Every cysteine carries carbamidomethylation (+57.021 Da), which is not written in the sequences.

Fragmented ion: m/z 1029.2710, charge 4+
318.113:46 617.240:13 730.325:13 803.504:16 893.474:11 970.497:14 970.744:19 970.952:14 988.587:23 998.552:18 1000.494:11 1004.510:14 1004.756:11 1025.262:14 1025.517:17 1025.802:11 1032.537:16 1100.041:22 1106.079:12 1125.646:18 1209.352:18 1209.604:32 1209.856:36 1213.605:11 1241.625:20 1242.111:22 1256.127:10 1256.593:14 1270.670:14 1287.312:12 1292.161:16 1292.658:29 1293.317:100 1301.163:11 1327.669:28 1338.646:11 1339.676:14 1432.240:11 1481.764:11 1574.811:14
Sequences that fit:
  VHPDLCVIW(diox)VDAHTDINTPLTTSSGNLHGQPVSFLLK - 25%
  other - 75%
Precursor neutral mass: 4113.055 Da
Explained peaks: 803.50: y7, 893.47: y17++, 988.59: y9, 998.55: y19++, 1004.51: y36++++, 1004.76: y36++++ M+1, 1106.08: y21++, 1125.65: y10, 1270.67: y24++, 1293.32: y35+++, 1432.24: y27++, 1481.76: y28++

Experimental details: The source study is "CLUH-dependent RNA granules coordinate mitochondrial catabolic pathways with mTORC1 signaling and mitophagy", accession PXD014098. Sample origin: Mus musculus. Experimental condition: material: primary hepatocytes; genotype: liver-specific Cluh knockout. Enzymatic digestion was performed using trypsin. Instrument used: Q Exactive. Fragmentation used: HCD.